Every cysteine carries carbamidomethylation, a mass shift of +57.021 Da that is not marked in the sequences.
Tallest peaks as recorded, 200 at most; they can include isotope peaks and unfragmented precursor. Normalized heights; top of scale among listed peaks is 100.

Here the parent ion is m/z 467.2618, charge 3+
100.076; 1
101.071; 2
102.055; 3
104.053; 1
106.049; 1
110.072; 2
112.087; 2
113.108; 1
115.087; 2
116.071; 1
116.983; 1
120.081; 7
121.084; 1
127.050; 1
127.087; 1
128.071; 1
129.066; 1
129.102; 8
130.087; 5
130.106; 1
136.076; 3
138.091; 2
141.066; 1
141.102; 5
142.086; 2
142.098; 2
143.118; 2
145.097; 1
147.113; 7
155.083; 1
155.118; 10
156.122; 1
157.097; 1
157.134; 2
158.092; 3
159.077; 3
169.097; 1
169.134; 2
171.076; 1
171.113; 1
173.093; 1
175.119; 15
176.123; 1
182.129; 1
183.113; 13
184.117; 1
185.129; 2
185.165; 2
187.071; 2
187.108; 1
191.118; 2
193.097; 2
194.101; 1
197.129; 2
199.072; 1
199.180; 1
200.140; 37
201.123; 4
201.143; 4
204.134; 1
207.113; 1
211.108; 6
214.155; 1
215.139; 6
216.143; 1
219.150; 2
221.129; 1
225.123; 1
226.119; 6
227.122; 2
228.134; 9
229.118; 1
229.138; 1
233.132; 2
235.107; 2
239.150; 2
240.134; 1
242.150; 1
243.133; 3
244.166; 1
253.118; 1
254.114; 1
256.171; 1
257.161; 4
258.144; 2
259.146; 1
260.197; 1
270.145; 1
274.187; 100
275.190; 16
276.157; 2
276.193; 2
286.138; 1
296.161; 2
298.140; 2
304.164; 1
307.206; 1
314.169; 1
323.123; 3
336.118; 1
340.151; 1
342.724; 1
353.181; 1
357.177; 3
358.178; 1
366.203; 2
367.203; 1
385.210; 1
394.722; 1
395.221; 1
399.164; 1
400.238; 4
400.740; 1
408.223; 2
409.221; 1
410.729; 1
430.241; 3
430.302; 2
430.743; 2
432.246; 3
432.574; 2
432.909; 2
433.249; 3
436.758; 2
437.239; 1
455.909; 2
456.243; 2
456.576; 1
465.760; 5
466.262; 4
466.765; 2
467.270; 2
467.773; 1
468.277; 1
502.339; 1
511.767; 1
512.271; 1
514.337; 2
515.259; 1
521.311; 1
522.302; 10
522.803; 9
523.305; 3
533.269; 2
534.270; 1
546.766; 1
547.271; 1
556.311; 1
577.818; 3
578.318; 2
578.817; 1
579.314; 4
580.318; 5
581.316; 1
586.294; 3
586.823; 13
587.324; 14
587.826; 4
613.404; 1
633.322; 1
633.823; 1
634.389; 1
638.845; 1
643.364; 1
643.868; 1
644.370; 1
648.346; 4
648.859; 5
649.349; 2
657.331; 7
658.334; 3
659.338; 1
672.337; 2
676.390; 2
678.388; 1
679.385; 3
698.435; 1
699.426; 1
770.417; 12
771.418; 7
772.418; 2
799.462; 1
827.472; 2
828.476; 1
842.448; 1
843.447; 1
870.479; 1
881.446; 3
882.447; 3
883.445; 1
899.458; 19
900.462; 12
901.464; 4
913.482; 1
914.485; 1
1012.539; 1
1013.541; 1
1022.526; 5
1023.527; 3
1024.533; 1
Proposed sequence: NLELAAVRGSDVR
Est. probability: 99%
Mods: none
Molecular formula: C58H102N20O20
Theoretical neutral mass: 1398.7579 Da
Error: +4.0 ppm
Protein match: Enoyl-[acyl-carrier-protein] reductase, mitochondrial (MECR, Q9BV79)
Organism: Homo sapiens
Observed mass: 1398.764 Da
Residues whose order the peaks leave open: L4-A5, V7-R8, G9-D11
Fragment assignments:
- 274.187: y2
- 200.140: a2
- 275.190: y2 13C
- 175.119: y1
- 587.324: y11^2 13C
- 586.823: y11^2
- 522.302: y10^2
- 228.134: b2
- 522.803: y10^2 13C
- 211.108: b2-NH3
- 215.139: int LE-CO
- 587.826: y11^2 13C2
- 201.143: a2 13C
- 257.161: y2-NH3
- 102.055: Imm-E
- 577.818: y11-H2O^2
- 430.241: y8^2
- 357.177: b3
- 243.133: int LE
- 523.305: y10^2 13C2
- 158.092: y1-NH3
- 143.118: int AV-CO
- 578.318: y11-H2O^2 13C
- 533.269: y5
- 430.743: y8^2 13C
- 157.134: int LA-CO
- 112.087: Imm-R-NH3
- 185.129: int LA
- 672.337: y6-NH3
- 276.193: y2 13C2
- 296.161: int ELA-H2O
- 242.150: int AAV
- 578.817: y11-H2O^2 13C2
- 643.868: y12^2 13C
- 340.151: b3-NH3
- 385.210: int ELAA
- 842.448: y8-NH3
- 913.482: y9-NH3
- 171.113: int AV
- 515.259: y5-H2O
- 643.364: y12^2
- 914.485: y9-NH3 13C
- 229.138: b2 13C
- 314.169: int ELA
- 176.123: y1 13C
- 216.143: int LE-CO 13C
- 534.270: y5 13C
- 394.722: y7^2
- 644.370: y12^2 13C2
- 225.123: int LE-H2O
- 843.447: y8-NH3 13C
- 358.178: b3 13C

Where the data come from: The sample was sourced from Homo sapiens. Conditions of this sample: method: Q Exactive, LC-MS/MS. The sample was digested using trypsin. Precursor fragmentation: HCD.